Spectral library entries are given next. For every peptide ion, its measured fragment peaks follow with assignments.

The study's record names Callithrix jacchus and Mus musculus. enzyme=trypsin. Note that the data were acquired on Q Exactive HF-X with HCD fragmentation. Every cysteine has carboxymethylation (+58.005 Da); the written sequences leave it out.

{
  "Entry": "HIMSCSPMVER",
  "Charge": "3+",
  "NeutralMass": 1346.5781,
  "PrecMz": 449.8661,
  "data": [[101.071, 14], [102.055, 18, "E immonium"], [104.053, 26, "M immonium"], [110.071, 70, "H immonium"], [120.081, 100], [129.102, 56], [130.050, 8], [130.087, 15], [131.118, 10], [134.027, 28], [136.076, 23], [141.102, 10], [143.118, 9], [147.113, 31], [153.102, 14], [157.097, 9, "internal-SP-CO"], [169.097, 13], [173.128, 20], [175.071, 8], [175.119, 69, "y1"], [176.107, 17], [185.092, 8, "internal-SP"], [185.164, 9], [186.124, 49], [197.129, 10], [199.180, 23], [201.105, 16, "internal-PM-CO"], [201.124, 11], [203.102, 9], [213.397, 8], [213.423, 17], [221.129, 15], [223.155, 46, "a2"], [225.124, 8], [229.100, 12, "internal-PM"], [229.155, 8], [231.096, 8], [242.150, 14], [244.166, 17], [251.150, 46, "b2"], [304.162, 24, "y2"], [304.218, 13], [316.164, 23, "y5^2"], [364.178, 21, "b3-H2O"], [382.190, 11, "b3"], [403.230, 68, "y3"], [469.221, 15, "b4"], [534.270, 75, "y4"], [537.270, 8], [538.246, 13], [606.323, 8], [612.221, 10, "b5-H2O"], [630.232, 8, "b5"], [631.322, 57, "y5"], [649.370, 13], [651.305, 7], [657.404, 8], [669.343, 8], [670.339, 12], [671.344, 19], [684.339, 21], [699.257, 13, "b6-H2O"], [717.264, 13, "b6"], [766.370, 11]]
}
Confidence: firm, 99%

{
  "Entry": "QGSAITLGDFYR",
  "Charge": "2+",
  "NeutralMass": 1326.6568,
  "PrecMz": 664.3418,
  "data": [[101.071, 12, "a1"], [110.071, 18], [120.081, 98, "F immonium"], [129.102, 39], [130.087, 11], [136.075, 47, "Y immonium"], [143.118, 20], [147.113, 21], [157.133, 16], [159.112, 9], [171.113, 24], [175.119, 25, "y1"], [185.128, 15], [186.087, 12, "b2"], [187.107, 12], [201.123, 18], [215.139, 10], [219.149, 100], [233.165, 16], [240.134, 19], [242.150, 15], [247.144, 100], [249.160, 28], [258.144, 11], [261.160, 11], [277.154, 19], [278.154, 10], [299.134, 17], [304.206, 10], [313.187, 9], [326.144, 14, "b4-H2O"], [327.128, 19, "b4-NH3"], [331.234, 9], [360.230, 12], [376.150, 16], [392.181, 44], [405.175, 9], [412.219, 11], [485.251, 19, "y3"], [517.262, 12], [573.288, 21], [600.371, 24], [642.359, 13], [643.391, 17], [653.293, 38], [655.329, 27, "p-H2O^2"], [657.298, 28, "y5"], [770.379, 18, "y6"], [772.432, 17], [810.436, 8], [838.477, 73], [871.430, 57, "y7"], [885.519, 9], [895.489, 10], [896.495, 20], [901.509, 9], [966.521, 11], [967.522, 29], [968.493, 11], [972.551, 26], [984.515, 16, "y8"], [1052.577, 10], [1055.552, 9, "y9"], [1080.599, 14]]
}
Confidence: good, 90%